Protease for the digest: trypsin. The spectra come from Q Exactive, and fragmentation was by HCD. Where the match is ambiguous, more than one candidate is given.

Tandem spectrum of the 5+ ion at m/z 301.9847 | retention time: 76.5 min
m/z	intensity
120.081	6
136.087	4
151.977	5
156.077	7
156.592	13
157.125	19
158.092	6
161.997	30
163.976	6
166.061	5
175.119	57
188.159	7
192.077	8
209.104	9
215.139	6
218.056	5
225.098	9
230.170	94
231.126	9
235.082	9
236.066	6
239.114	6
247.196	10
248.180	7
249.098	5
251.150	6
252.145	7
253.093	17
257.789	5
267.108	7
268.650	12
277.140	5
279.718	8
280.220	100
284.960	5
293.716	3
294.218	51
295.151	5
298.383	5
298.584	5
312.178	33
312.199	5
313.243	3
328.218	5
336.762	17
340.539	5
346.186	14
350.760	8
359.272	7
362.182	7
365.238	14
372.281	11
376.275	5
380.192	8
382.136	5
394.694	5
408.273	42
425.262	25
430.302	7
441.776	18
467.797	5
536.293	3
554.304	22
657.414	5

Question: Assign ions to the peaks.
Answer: 175.119 = y1 +R, 312.178 = y2 +H, 156.592 = y2 2+, 425.262 = y3 +L, 554.304 = y4 +E, 346.186 = y5 2+ +H, 231.126 = y5 3+, 294.218 = b1 2+ +[TMT6plex]-K[TMT6plex], 350.760 = b2 2+ +I, 408.273 = b3 2+ +D, 158.092 = y1-NH3, 295.151 = y2-NH3, 536.293 = y4-H2O, 268.650 = y4-H2O 2+, 394.694 = y6-H2O 2+, 467.797 = b4-H2O 2+, 298.383 = precursor-H2O 5+, 362.182 = int HEL-H2O, 380.192 = int HEL, 382.136 = int DHE, 230.170 = whole tag, 298.584 = precursor-H2O 5+ isotope

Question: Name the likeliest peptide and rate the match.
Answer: [TMT6plex]-K[TMT6plex]IDHELHR, 0.99